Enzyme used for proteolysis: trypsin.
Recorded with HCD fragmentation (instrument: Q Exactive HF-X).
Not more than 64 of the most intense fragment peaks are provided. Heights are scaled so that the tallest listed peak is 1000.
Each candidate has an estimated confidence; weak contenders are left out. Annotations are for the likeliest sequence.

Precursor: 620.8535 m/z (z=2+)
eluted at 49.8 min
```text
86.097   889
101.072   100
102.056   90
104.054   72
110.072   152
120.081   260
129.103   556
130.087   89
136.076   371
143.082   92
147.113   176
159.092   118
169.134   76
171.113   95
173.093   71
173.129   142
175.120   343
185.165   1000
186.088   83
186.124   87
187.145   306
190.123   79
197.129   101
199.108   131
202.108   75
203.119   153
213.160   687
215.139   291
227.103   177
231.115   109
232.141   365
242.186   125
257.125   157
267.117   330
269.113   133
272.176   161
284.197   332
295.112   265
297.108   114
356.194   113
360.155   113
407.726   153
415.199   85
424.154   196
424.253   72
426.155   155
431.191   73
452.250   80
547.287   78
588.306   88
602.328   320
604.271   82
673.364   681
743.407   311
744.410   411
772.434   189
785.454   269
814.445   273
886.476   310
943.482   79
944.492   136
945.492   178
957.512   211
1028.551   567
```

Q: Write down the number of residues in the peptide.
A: 12 residues in total.

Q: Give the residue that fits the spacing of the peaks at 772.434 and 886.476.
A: Observed difference: 114.042. Matching residue: asparagine (N). Residue mass: 114.043.

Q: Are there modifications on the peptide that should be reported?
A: No modifications to list.

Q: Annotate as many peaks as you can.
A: {"175.120": "y1 +R", "602.328": "y5", "673.364": "y6 +A", "772.434": "y7 +V", "886.476": "y8 +N", "957.512": "y9 +A", "1028.551": "y10 +A", "213.160": "b2 +LV", "284.197": "b3 +A", "452.250": "b5-NH3", "185.165": "a2", "257.125": "internal AAN", "356.194": "internal VAAN", "86.097": "immonium L/I", "101.072": "immonium Q", "102.056": "immonium E"}

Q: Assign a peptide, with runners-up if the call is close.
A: LVAANVAGQLER
Confidence: 99%
Probable co-eluting peptide: M(+15.99)FEAPVTVDGR [z=2] - y2 232.141, b2 295.112, b3 424.154, y5 547.287, y7 743.407, y8 814.445, y9 943.482